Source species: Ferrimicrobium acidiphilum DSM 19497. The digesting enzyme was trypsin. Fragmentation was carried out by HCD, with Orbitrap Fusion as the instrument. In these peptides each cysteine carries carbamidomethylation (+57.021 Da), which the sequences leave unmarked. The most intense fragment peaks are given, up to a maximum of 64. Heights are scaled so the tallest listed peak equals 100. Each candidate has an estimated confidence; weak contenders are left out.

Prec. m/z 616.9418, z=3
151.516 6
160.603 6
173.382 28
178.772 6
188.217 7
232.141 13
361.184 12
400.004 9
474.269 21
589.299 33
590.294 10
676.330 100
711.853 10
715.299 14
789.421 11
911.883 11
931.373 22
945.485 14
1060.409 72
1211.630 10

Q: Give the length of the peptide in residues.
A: Residues: 16.

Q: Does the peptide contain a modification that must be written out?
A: None.

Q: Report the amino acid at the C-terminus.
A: R, arginine.

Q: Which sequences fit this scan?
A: MDMHTVTDELSDLEGR (confidence 99%)

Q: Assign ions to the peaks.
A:
* 232.14 = y(2)
* 361.18 = y(3)
* 474.27 = y(4)
* 589.30 = y(5)
* 676.33 = y(6)
* 715.30 = b(6)
* 789.42 = y(7)
* 931.37 = b(8)
* 1060.41 = b(9)

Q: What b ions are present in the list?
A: b6, b8 and b9.